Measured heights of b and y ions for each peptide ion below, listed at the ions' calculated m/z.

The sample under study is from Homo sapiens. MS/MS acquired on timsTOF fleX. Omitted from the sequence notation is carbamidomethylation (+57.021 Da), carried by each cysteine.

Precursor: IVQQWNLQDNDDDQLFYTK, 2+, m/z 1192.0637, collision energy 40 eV
411.224 48 y3
558.292 97 y4
655.356 96 b5
769.399 90 b6
882.483 32 b7
1144.516 100 y9
1258.559 75 y10
1354.639 61 b11
1501.644 19 y12
1614.728 90 y13

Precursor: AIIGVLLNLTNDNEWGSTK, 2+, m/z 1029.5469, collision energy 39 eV
454.302 100 b5
567.386 45 b6
578.293 59 y5
680.471 71 b7
794.513 45 b8
907.598 56 b9
936.406 37 y8
1050.449 50 y9
1122.688 61 b11
1151.496 36 y10
1264.580 38 y11
1378.623 11 y12

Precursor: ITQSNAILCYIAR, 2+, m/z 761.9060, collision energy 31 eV
215.139 44 b2
246.156 26 y2
343.198 41 b3
359.240 34 y3
430.230 37 b4
522.303 60 y4
544.273 13 b5
615.310 76 b6
682.334 37 y5
728.394 54 b7
795.418 56 y6
841.478 25 b8
908.502 44 y7
979.539 100 y8
1001.508 43 b9
1093.582 33 y9
1164.572 16 b10
1180.614 24 y10
1277.656 26 b11
1308.673 40 y11
1348.693 25 b12

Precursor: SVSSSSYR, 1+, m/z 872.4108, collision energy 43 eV
175.119 24 y1
274.140 58 b3
338.182 100 y2
425.214 88 y3
512.246 35 y4
535.236 20 b6
599.278 36 y5
686.310 60 y6

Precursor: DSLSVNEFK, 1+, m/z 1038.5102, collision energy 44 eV
423.224 100 y3
537.267 75 y4
636.335 94 y5
723.367 82 y6
923.483 75 y8

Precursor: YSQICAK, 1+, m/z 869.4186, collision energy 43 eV
378.181 68 y3
379.161 95 b3
491.265 31 y4
492.245 100 b4
619.323 33 y5
706.355 55 y6

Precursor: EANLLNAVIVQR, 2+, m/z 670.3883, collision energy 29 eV
303.178 18 y2
315.130 46 b3
402.246 95 y3
428.214 57 b4
515.330 44 y4
541.298 80 b5
614.398 24 y5
655.341 28 b6
685.436 30 y6
726.378 27 b7
799.478 100 y7
825.446 35 b8
912.562 72 y8
938.531 14 b9
1025.647 24 y9
1037.599 26 b10
1139.690 22 y10
1165.658 21 b11

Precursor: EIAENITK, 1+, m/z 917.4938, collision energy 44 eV
475.287 59 y4
557.257 96 b5
604.330 74 y5
670.341 100 b6
675.367 36 y6
771.388 64 b7